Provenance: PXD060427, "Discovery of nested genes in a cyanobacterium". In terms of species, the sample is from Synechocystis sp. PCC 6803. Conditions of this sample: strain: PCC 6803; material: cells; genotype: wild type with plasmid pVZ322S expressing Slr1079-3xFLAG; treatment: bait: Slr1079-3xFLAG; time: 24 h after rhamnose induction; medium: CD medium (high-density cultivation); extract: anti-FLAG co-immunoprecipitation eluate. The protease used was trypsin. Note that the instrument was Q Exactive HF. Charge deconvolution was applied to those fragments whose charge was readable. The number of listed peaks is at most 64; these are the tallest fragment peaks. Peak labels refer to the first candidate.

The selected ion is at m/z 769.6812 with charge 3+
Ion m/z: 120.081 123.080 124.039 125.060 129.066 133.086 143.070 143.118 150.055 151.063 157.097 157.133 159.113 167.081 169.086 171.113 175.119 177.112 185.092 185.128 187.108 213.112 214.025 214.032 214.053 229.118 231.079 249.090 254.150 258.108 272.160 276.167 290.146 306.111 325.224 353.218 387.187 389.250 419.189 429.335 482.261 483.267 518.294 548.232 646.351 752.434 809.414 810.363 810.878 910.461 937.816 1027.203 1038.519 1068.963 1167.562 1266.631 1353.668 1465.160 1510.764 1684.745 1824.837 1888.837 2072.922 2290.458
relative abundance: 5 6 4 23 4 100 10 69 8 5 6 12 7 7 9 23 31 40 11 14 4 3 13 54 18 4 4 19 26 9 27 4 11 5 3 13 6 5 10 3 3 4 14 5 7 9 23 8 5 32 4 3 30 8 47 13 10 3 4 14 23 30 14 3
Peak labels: 175.119 = y1 +R | 290.146 = y2 +D | 548.232 = y4 +EE | 810.363 = y6 +YV | 1684.745 = y13 | 1068.963 = y17²⁺ | 171.113 = b2 +GI | 272.160 = b3 +T | 1888.837 = b16 | 1824.837 = y15-CH4SO | 2072.922 = y17-CH4SO | 254.150 = b3-H2O | 143.118 = a2 | 306.111 = int(TM[Oxidation]G) | 419.189 = int(GFVD) | 120.081 = Imm-F
Proposed peptide: GITM[Oxidation]GFVDLM[Oxidation]REDYVEEDR
Match confidence: high
Modified residues: oxidation on M4 and oxidation on M10
Chemical formula: C97H151N25O36S2
Calculated mass: 2306.0195 Da
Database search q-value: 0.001
Protein match: Ribulose bisphosphate carboxylase large chain (cbbL, P54205)
Protein positions: 335-353
Protein's organism: Synechocystis sp.
Measured neutral mass: 2306.022 Da